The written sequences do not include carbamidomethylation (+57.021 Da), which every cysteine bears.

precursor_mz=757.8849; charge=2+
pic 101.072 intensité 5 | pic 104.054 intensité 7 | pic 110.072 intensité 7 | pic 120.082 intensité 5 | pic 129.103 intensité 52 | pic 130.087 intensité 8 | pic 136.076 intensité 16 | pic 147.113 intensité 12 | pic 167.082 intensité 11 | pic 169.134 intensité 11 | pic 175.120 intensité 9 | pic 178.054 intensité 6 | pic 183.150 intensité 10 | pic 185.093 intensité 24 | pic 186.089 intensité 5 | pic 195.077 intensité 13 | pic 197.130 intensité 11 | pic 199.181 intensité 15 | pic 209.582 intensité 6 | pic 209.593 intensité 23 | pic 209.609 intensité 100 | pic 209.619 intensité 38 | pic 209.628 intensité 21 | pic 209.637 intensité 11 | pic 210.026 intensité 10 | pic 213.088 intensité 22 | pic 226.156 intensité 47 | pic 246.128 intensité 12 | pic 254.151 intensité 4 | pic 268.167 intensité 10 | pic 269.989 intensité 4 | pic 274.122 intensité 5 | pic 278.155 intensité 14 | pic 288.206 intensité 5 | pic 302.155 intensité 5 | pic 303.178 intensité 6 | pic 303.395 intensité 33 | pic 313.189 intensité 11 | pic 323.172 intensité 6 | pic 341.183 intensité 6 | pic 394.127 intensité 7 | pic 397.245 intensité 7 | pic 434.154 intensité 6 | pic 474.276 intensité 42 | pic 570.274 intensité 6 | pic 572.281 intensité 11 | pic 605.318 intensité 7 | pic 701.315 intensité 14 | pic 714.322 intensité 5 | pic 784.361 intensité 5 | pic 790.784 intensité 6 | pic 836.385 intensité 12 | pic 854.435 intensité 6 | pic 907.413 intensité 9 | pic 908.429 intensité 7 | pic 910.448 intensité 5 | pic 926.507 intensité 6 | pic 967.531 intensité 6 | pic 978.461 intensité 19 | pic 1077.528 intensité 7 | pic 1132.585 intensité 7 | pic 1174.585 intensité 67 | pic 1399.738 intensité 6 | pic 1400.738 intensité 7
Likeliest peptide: [Formyl]-SPKPVAACAMPVMK - favoured; alternatively S[Formyl]PKPVAACAMPVMK - outside chance
Assignments (top candidate): 1174.585: y11; 129.103: y1-H2O; 474.276: y4; 185.093: a2; 213.088: b2; 978.461: y9; 278.155: y2; 195.077: b2-H2O; 147.113: y1; 836.385: y7; 313.189: a3; 268.167: internal PVA; 130.087: y1-NH3; 1077.528: y10; 605.318: y5; 1400.738: y13 iso1; 104.054: immonium M; 323.172: b3-H2O; 1399.738: y13; 341.183: b3; 570.274: internal PVAACA; 434.154: internal ACAM; 910.448: b9

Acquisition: The sample analysed here came from Drosophila melanogaster. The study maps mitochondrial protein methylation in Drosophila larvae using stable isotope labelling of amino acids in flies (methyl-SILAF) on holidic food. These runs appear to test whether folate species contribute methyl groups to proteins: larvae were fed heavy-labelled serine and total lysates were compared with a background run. The digest was prepared with trypsin. Fragmentation type: HCD.